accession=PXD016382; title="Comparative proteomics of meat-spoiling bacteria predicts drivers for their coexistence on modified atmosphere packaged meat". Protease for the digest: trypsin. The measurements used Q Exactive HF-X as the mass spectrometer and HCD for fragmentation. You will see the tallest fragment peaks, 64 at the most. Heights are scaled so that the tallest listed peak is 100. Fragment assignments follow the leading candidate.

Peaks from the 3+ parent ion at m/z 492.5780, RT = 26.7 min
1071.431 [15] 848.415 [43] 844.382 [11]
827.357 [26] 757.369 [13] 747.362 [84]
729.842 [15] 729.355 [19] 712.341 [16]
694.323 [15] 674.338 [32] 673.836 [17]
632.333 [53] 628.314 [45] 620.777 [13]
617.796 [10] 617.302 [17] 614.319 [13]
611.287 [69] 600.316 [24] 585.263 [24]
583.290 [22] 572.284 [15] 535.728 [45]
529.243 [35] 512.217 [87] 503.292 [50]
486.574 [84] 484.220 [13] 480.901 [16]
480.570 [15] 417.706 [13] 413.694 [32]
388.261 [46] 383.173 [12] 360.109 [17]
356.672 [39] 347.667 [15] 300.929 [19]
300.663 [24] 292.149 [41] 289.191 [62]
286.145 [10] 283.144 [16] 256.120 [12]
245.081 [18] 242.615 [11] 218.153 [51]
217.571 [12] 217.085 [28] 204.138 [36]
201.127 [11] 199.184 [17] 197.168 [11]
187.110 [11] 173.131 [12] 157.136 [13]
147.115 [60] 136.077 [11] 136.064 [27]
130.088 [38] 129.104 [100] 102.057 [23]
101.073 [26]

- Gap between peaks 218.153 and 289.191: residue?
  Difference 71.038, in line with alanine (A) (residue mass 71.037).

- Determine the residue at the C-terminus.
  Lysine [K].

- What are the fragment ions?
  y1 (147.12) | y2 (218.15) | y3 (289.19) | y4 (388.26) | y5 (503.29) | y6 (632.33) | y7 (747.36) | y8 (848.42) | y12(2+) (674.34) | b4 (529.24) | b5 (628.31) | y1-18 (129.10) | y1-17 (130.09) | y2-17 (201.13) | y6-18 (614.32) | b3-17 (383.17) | b4-17 (512.22) | b4-18(2+) (256.12) | b5-17 (611.29) | b6-17 (712.34) | b6-17(2+) (356.67) | b7-17 (827.36) | b7-18(2+) (413.69) | b9-17 (1071.43) | b9-18(2+) (535.73) | b10-18(2+) (585.26) | a1 (101.07) | a5 (600.32) | p-18(3+) (486.57) | internal TD (217.09) | internal DE (245.08) | internal DVA (286.15) | internal DED (360.11) | imm. E (102.06)

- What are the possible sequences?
  QDREVTDEDVAAK (prob. 99%)

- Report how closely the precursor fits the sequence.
  The mass error is +15.0 ppm, as the calculated m/z is 492.5706.